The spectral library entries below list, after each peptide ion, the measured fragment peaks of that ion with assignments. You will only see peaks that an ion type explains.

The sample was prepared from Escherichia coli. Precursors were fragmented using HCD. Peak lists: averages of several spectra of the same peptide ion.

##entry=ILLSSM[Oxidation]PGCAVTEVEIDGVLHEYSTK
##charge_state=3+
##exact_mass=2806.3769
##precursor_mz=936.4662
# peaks
	199.1810	0.437 "a2+"
	215.1394	0.141 "EI-CO internal"
	227.1759	0.541 "b2+"
	243.1348	0.058 "EI internal"
	258.0907	0.058 "PGC internal"
	270.1454	0.115 "LSS-H2O internal"
	286.1406	0.074 "IDG internal"
	288.1556	0.054 "LSS internal"
	329.1303	0.120 "PGCA internal"
	335.1930	0.065 "y3+"
	340.2604	0.074 "b3+"
	428.1999	0.157 "PGCAV internal"
	498.2560	0.098 "y4+"
	627.3060	0.071 "y5+"
	877.4413	0.134 "y7+"
	1025.4933	0.050 "y19++"
	1033.5347	0.237 "y9+"
	1065.0165	0.103 "y20-H2O++"
	1074.0231	1.000 "y20++"
	1148.5634	0.189 "y10+"
	1261.6427	0.140 "y11+"
	1390.6935	0.226 "y12+"
	1489.7542	0.141 "y13+"
	1618.7959	0.093 "y14+"
	1719.8492	0.232 "y15+"
	1818.9135	0.051 "y16+"
Probability: 0.99